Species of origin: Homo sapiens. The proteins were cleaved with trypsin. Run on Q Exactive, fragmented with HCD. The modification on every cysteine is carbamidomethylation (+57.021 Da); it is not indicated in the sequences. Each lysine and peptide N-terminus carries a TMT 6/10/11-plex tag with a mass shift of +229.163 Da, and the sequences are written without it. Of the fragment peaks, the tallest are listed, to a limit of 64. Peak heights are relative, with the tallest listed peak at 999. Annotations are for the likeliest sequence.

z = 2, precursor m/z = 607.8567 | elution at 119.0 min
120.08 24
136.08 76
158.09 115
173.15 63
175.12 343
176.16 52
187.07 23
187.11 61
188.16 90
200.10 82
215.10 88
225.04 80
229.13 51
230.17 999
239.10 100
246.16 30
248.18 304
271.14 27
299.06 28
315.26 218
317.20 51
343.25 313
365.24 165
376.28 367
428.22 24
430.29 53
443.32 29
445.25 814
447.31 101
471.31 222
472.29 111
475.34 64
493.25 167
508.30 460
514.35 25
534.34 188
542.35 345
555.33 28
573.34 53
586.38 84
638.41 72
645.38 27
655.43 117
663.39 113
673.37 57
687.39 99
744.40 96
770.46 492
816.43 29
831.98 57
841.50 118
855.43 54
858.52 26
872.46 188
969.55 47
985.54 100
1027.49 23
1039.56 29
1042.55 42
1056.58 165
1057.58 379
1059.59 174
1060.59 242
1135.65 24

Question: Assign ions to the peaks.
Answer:
y1-NH3	158.09
y1	175.12
internal-DA	187.07
internal-QA	200.10
y2-NH3	229.13
intact tag	230.17
y2	246.16
internal-AQA	271.14
a1	315.26
b1	343.25
y4-NH3	428.22
a2	443.32
y4	445.25
b2	471.31
a3	514.35
b3	542.35
b4-NH3	638.41
b4	655.43
y6	673.37
y7	744.40
b5	770.46
b6	841.50
y8-NH3	855.43
y8	872.46
b7	969.55

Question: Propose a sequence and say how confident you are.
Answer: LQALDAQAR
Estimated probability: 99%

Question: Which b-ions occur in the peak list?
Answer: b1, b2, b3, b4, b5, b6 and b7.

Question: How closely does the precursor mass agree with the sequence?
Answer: Calculated m/z: 607.8564; error: +0.6 ppm.

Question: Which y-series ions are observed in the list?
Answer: y1, y2, y4, y6, y7 and y8.